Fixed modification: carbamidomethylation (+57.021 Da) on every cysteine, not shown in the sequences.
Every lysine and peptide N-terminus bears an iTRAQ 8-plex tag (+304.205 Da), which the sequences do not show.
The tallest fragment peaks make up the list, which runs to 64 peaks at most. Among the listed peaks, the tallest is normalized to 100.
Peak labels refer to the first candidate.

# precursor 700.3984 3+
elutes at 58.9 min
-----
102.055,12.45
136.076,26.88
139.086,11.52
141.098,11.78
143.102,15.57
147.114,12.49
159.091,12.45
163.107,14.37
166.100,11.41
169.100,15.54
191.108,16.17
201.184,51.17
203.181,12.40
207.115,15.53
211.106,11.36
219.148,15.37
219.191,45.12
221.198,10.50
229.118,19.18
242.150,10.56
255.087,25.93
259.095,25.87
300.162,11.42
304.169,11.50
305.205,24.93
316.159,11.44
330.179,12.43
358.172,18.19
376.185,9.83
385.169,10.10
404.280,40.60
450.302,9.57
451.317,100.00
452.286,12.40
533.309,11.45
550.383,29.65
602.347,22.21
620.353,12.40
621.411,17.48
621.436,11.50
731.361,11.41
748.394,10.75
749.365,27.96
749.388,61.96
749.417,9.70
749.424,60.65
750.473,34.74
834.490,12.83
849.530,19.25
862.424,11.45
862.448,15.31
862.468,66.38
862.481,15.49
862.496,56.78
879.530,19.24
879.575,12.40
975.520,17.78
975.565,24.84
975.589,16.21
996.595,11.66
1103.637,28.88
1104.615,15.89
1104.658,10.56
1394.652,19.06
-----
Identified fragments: {"451.32": "y1 +K", "550.38": "y2 +V", "621.41": "y3 +A", "750.47": "y4 +E", "849.53": "y5 +V", "996.60": "y6 +F", "404.28": "b1 +V", "620.35": "b3 +ES", "749.39": "b4 +E", "862.48": "b5 +I", "975.57": "b6 +L", "1103.64": "b7 +Q", "602.35": "b3-H2O", "834.49": "a5", "358.17": "FVE-H2O internal", "376.19": "FVE internal", "102.06": "immonium E"}
Leading candidate: VESEILQFVEAVK
Conf.: 0.99
Chemical formula: C82[13C]14H159N21[15N]2O28 | Theoretical neutral mass: 2098.2135 Da

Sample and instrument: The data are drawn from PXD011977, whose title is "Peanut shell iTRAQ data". The material is from Arachis hypogaea. Sample details: run type: fraction series; material: shell; extract: high-pH reversed-phase peptide fraction; itraq channels: mixed treatment conditions. The protease used was trypsin. Tandem mass spectra were obtained on TripleTOF 5600.